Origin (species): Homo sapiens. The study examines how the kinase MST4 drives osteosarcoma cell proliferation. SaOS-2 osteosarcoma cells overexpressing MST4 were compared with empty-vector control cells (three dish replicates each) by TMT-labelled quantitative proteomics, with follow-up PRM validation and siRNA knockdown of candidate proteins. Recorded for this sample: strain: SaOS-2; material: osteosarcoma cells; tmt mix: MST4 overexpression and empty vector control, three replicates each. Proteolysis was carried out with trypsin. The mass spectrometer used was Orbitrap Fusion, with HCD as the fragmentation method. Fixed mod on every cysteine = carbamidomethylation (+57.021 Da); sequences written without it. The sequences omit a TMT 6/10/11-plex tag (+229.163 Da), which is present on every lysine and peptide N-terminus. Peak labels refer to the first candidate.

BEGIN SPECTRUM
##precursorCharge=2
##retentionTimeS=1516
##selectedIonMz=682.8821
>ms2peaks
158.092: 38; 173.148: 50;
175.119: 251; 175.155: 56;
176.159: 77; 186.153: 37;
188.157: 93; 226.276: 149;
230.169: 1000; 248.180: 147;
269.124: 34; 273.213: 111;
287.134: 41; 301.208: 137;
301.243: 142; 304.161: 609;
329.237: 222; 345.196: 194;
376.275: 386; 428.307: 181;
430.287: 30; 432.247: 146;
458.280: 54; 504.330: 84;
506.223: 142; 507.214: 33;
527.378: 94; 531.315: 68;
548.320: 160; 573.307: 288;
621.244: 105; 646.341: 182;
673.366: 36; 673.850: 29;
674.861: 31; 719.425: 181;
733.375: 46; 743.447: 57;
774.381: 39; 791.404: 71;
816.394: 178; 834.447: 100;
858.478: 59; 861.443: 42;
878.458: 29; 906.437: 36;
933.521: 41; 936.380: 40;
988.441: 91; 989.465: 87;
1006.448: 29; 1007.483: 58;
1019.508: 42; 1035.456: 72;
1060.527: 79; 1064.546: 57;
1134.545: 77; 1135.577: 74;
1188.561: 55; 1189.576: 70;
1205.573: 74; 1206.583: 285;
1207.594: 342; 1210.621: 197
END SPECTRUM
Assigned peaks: 376.275 is y1 +K, 504.330 is y2 +Q, 719.425 is y4 +SQ, 834.447 is y5 +D, 933.521 is y6 +V, 1064.546 is y7 +M, 301.208 is b1 +A, 432.247 is b2 +M, 531.315 is b3 +V, 646.341 is b4 +D, 733.375 is b5 +S, 861.443 is b6 +Q, 273.213 is a1, 230.169 is whole tag
ID: AMVDSQQK [very strong, 99%]
Modifications: only the fixed ones | Molecular formula: C52[13C]8H103N13[15N]2O18S | Theoretical neutral mass: 1363.7535 Da | Precursor mass error: -2.8 ppm | Bond coverage: 7 of 7 | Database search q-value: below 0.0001 | Species: Homo sapiens | Residues whose order the peaks leave open: none